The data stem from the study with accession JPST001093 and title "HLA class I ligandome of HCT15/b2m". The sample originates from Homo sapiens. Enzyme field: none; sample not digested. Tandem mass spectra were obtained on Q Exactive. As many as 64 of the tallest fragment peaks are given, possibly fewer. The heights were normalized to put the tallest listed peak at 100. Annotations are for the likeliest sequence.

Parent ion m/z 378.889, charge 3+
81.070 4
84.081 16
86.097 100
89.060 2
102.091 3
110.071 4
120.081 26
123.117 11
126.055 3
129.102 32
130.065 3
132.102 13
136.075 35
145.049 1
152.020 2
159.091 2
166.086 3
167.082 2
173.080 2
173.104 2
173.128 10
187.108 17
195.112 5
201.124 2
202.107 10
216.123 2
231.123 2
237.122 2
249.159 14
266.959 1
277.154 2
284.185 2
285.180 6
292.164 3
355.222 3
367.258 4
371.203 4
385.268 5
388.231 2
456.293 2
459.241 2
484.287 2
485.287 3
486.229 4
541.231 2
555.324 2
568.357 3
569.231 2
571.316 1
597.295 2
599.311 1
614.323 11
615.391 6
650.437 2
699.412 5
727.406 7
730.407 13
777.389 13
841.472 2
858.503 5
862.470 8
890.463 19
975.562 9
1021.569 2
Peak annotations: immonium K-NH3 84.081; immonium L/I 86.097; y1 132.102; immonium Y 136.075; a2 249.159; b2 277.154; YK internal 292.164; DVR internal 371.203; b6(2+) 388.231; VRDL internal 484.287; DVRD internal 486.229; y5 615.391; y6 730.407; y7-NH3 841.472; y7 858.503; b7 890.463; y8 1021.569
Candidate peptides:
  LYKDVRDLL - high
Formula: C52H87N13O15
Calculated monoisotopic mass: 1133.6445 Da
Explained intensity: 50%
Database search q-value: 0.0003
Protein: tRNA endonuclease ANKZF1 (ANKZF1, Q9H8Y5)
Location: 271-279
Observed mass: 1133.645 Da
Stretches of unproven order: V5-R6